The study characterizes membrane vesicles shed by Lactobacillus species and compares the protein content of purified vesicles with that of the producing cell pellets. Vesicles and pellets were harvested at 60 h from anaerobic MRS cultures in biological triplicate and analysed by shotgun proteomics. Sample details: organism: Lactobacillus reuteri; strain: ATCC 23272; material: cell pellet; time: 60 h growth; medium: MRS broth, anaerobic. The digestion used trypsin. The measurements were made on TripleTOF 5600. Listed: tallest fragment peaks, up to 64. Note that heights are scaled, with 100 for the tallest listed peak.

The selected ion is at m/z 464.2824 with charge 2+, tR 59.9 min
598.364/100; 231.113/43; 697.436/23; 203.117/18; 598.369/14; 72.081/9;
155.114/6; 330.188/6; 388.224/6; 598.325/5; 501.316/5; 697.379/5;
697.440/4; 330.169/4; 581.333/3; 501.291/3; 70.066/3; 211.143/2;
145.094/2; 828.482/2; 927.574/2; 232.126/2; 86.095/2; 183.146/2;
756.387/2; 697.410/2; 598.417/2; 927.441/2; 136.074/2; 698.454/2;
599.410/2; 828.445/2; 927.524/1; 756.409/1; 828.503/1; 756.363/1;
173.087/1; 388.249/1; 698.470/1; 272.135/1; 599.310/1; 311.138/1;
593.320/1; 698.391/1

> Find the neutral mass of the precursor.
926.550 Da, from (m/z − 1.00728) × 2.

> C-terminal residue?
R, that is, arginine.

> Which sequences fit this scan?
VMVPLVNR
Match confidence: firm

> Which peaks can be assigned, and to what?
70.066 imm(P), 72.081 imm(V), 86.095 imm(L/I), 183.146 int PL-28, 203.117 a_2, 211.143 int PL, 231.113 b_2, 272.135 y_2-17, 330.188 b_3, 388.224 y_3, 501.316 y_4, 581.333 y_5-17, 598.369 y_5, 697.436 y_6, 828.482 y_7

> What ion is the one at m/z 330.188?
The identity of the m/z 330.188 peak is b_3: the first 3 residues (VMV), charge 1+.

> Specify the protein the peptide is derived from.
Valine--tRNA ligase (valS, A5VIU8, Limosilactobacillus reuteri), residues 253 to 260.

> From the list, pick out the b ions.
b2 and b3.

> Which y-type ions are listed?
y3, y4, y5, y6 and y7.